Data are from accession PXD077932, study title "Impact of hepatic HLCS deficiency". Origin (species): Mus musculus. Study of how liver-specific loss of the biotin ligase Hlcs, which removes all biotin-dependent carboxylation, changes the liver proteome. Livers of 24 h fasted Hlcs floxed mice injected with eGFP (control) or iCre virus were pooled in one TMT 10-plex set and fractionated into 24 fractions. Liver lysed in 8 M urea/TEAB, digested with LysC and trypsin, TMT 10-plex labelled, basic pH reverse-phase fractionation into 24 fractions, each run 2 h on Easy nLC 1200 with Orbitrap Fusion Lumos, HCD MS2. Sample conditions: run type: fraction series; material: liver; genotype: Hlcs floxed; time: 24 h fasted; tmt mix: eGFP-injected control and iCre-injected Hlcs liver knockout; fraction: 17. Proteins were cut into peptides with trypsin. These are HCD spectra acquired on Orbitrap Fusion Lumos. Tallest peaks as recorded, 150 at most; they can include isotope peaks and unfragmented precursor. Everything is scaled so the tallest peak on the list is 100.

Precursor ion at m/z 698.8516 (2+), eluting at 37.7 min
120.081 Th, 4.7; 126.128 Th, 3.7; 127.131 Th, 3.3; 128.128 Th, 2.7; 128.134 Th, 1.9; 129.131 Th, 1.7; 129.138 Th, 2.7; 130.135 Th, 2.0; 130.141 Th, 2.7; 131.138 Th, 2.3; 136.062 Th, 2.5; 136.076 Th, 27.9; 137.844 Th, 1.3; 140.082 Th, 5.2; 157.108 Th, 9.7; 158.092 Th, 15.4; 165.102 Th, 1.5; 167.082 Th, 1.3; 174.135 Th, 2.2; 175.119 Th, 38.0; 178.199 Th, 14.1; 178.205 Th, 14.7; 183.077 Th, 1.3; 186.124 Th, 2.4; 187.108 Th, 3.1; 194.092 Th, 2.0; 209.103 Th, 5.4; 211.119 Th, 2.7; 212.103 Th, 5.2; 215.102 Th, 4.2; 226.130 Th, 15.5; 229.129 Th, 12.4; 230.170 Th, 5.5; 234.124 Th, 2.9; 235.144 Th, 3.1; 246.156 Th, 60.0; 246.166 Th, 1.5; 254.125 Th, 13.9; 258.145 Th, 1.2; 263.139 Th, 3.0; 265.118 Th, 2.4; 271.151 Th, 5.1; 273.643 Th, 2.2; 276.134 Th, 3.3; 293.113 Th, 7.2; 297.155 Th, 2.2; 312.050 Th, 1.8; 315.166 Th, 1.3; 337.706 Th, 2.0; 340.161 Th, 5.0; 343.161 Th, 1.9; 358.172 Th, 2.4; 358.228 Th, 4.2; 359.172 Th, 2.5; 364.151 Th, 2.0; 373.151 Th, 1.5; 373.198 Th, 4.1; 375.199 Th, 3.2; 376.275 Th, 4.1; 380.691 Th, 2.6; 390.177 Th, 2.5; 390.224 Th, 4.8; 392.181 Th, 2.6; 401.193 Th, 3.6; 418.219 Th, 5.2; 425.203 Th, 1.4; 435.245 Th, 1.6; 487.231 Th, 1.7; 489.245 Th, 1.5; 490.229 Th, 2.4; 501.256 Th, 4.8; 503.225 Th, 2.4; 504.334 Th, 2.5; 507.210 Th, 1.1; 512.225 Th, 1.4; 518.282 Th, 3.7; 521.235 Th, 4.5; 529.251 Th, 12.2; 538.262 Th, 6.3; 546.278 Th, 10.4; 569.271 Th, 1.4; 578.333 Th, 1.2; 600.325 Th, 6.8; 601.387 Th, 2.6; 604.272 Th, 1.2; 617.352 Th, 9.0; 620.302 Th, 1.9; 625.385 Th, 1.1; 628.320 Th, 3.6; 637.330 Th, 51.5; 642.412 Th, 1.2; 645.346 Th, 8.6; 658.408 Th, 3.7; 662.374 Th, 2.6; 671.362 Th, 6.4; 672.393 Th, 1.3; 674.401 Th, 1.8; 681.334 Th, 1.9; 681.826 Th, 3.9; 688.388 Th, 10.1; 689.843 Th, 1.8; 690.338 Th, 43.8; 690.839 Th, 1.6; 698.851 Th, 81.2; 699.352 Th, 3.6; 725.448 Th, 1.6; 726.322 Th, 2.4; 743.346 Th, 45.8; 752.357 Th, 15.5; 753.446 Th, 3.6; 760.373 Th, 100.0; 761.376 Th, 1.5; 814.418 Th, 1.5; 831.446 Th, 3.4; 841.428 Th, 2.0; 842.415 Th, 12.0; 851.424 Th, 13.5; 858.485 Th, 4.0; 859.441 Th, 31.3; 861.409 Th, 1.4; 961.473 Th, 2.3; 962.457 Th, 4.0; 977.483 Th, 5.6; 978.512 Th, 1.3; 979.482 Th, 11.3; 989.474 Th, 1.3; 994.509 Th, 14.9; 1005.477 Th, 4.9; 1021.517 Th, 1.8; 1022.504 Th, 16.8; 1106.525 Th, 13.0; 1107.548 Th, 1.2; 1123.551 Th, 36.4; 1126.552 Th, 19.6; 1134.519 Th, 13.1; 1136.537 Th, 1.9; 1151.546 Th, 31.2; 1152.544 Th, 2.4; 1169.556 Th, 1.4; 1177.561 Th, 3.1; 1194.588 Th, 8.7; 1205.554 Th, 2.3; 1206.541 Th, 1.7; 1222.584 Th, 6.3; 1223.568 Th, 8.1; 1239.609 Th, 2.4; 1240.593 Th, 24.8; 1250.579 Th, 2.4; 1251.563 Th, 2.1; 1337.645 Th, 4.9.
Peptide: RNFQVDVYEAR - 99%
PTMs: none; Calculated mass: 1395.6895 Da; Error: -0.6 ppm; Matched intensity: 80%; Backbone bonds with an ion: 10 of 10; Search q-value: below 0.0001; Protein: Kynurenine 3-monooxygenase (Kmo, Q91WN4); Protein positions: 30-40; Organism: Mus musculus; Precursor neutral mass: 1395.689 Da
Peaks accounted for: 175.119 -> y1, 246.156 -> y2, 375.199 -> y3, 538.262 -> y4, 637.330 -> y5, 752.357 -> y6, 851.424 -> y7, 979.482 -> y8, 1126.552 -> y9, 1240.593 -> y10, 271.151 -> b2, 418.219 -> b3, 546.278 -> b4, 645.346 -> b5, 760.373 -> b6, 380.691 -> b6^2, 859.441 -> b7, 1022.504 -> b8, 1151.546 -> b9, 1222.584 -> b10, 157.108 -> y1-H2O, 158.092 -> y1-NH3, 229.129 -> y2-NH3, 358.172 -> y3-NH3, 521.235 -> y4-NH3, 620.302 -> y5-NH3, 961.473 -> y8-H2O, 962.457 -> y8-NH3, 1223.568 -> y10-NH3, 254.125 -> b2-NH3, 401.193 -> b3-NH3, 529.251 -> b4-NH3, 628.320 -> b5-NH3, 743.346 -> b6-NH3, 841.428 -> b7-H2O, 842.415 -> b7-NH3, 1005.477 -> b8-NH3, 1134.519 -> b9-NH3, 1205.554 -> b10-NH3, 390.224 -> a3, 518.282 -> a4, 617.352 -> a5, 831.446 -> a7, 994.509 -> a8, 1123.551 -> a9, 1194.588 -> a10, 689.843 -> p-H2O^2, 690.338 -> p-NH3^2, 698.851 -> p^2, 187.108 -> int(VD-CO), 215.102 -> int(VD), 235.144 -> int(VY-CO), 263.139 -> int(VY), 265.118 -> int(YE-CO), 276.134 -> int(FQ), 293.113 -> int(YE), 343.161 -> int(QVD), 364.151 -> int(YEA), 390.177 -> int(NFQ), 392.181 -> int(VYE), 489.245 -> int(NFQV), 490.229 -> int(FQVD), 507.210 -> int(DVYE), 120.081 -> F immonium, 136.076 -> Y immonium, 126.128 -> tag reporter, 127.131 -> tag reporter, 128.128 -> tag reporter, 128.134 -> tag reporter, 129.131 -> tag reporter, 129.138 -> tag reporter, 130.135 -> tag reporter, 130.141 -> tag reporter, 131.138 -> tag reporter, 690.839 -> p-NH3^2 13C, 699.352 -> p^2 13C, 761.376 -> b6 13C, 1152.544 -> b9 13C